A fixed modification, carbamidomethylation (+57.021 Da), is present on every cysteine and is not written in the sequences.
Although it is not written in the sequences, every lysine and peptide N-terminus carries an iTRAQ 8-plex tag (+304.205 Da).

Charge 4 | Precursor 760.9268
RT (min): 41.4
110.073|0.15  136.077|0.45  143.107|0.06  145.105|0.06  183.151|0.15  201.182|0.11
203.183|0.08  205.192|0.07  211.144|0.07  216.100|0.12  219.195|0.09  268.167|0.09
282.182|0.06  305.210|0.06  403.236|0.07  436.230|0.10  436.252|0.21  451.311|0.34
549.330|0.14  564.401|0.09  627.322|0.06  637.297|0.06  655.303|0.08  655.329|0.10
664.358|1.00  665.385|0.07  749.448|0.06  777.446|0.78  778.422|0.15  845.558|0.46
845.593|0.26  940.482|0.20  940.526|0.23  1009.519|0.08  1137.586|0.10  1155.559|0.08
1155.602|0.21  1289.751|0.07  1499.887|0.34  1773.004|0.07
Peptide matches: {"MLDLYSQISSVPIGYSHPALLK": 0.99}
Modified residues: only the fixed ones
Calculated mass: 3039.6928 Da
Precursor mass error: -4.8 ppm
Backbone bonds with an ion: 12 of 21
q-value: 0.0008
Species: Felis catus
Precursor neutral mass: 3039.678 Da
Stretches of unproven order: S6-Q7, S9-V11, P12-I13, G14-H17, P18-L20
Interpreted peaks:
* 451.311 = y1
* 564.401 = y2
* 845.593 = y5
* 1289.751 = y9
* 1499.887 = y11
* 1773.004 = y14
* 436.252 = b1
* 549.330 = b2
* 664.358 = b3
* 777.446 = b4
* 940.526 = b5
* 1155.602 = b7
* 1009.519 = b6-H2O
* 1137.586 = b7-H2O
* 749.448 = a4
* 211.144 = internal PI
* 268.167 = internal PIG
* 282.182 = internal PAL
* 110.073 = imm H
* 136.077 = imm Y
* 305.210 = whole tag

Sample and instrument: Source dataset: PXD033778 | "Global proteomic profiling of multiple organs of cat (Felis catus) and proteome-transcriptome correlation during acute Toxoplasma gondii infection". The sample material stems from Felis catus. Sample details: time: 7 days post-infection. Proteins were proteolysed with trypsin. Measurements were performed with TripleTOF 5600 as the instrument.